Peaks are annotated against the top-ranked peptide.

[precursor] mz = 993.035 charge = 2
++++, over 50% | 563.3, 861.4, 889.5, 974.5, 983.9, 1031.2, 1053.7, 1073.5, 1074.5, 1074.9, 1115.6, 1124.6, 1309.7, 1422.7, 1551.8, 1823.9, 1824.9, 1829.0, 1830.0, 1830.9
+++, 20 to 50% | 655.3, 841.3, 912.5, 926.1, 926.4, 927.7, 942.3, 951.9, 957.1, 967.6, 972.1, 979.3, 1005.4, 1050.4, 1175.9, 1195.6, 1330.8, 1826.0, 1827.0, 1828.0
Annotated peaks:
563.3: b2
655.3: y5
861.4: b5
912.5: y7
974.5: b6
983.9: parent-H2O++
1073.5: b7
1074.5: b7 iso1
1124.6: y9
1195.6: y10
1309.7: y11
1330.8: b9
1422.7: y12
1551.8: y13
Candidate sequences:
1) [TMTpro]-EEINALVQELGFYR (confident, 99%)
Modified residues: a TMTpro tag on the N-terminus | Chemical formula: C84[13C]7H142N20[15N]2O27 | Intensity explained: 38% | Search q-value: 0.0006 | Neutral mass: 1984.055 Da | Residues the ladder does not order: Q8-E9, L10-R14

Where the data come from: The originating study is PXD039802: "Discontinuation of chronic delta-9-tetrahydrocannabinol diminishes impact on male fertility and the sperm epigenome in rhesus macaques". Sample: Macaca mulatta. For digestion, trypsin was used. The mass spectrometer used for acquisition was Orbitrap Fusion. Fragment tolerance: 0.5 m/z.